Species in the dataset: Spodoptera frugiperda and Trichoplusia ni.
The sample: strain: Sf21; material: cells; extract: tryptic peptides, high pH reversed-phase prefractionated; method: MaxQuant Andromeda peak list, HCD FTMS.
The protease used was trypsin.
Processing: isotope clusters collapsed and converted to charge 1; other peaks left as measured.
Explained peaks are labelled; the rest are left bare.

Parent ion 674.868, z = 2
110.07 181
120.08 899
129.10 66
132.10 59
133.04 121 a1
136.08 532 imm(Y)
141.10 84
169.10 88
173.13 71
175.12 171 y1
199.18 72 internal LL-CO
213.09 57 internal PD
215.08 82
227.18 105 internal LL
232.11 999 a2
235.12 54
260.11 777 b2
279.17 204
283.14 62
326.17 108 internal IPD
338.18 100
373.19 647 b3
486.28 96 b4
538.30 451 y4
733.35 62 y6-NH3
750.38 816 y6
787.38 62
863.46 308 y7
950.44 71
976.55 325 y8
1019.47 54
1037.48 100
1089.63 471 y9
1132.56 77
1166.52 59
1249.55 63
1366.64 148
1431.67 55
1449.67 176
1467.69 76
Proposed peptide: C(cam)VLLIPDLYSR (confident)
Formula: C61H101N15O17S
Calculated monoisotopic mass: 1347.7221 Da
Intensity explained: 68%
Backbone bonds with an ion: 6 of 10
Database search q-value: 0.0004
Residues the ladder does not order: C1-V2, P6-D7, L8-S10